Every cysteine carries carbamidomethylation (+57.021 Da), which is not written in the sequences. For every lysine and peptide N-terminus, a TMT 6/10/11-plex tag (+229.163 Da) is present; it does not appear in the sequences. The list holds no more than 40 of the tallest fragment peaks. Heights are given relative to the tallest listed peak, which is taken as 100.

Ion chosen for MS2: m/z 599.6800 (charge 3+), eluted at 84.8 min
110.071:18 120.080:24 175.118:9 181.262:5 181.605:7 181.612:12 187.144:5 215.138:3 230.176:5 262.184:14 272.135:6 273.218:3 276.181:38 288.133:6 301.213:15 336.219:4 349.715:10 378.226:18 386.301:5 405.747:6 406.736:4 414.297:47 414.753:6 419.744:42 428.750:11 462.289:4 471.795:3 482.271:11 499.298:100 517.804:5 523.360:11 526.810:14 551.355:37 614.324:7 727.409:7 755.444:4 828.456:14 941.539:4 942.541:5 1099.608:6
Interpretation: ALHFGTLTIDPINR (99%)
Modified residues: only the fixed ones; Monoisotopic mass: 1796.0148 Da; Bonds covered: 11 of 13; Measured neutral mass: 1796.018 Da; Order not fixed by the main ion series: P11-N13
Matched peaks: 499.30 (y4), 414.30 (b2), 419.74 (b6-H2O++), 276.18 (b3++), 551.36 (b3), 120.08 (immonium F), 378.23 (b5++), 110.07 (immonium H), 301.21 (b1), 828.46 (y7), 526.81 (b8-H2O++), 523.36 (a3), 428.75 (b6++), 482.27 (y4-NH3), 349.72 (b4++), 175.12 (y1), 727.41 (y6), 614.32 (y5), 272.14 (y2-NH3), 1099.61 (y10), 386.30 (a2), 187.14 (internal TL-CO), 942.54 (y8 isotope), 941.54 (y8), 755.44 (b5), 215.14 (internal TL)

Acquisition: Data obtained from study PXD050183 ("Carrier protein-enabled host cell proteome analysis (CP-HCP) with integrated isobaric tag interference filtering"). This one is from Escherichia coli. Experimental condition: strain: DH5-alpha; material: cell lysate digest; medium: LB broth. Proteolysis was carried out with trypsin. How were the spectra acquired? On Orbitrap Fusion, using HCD.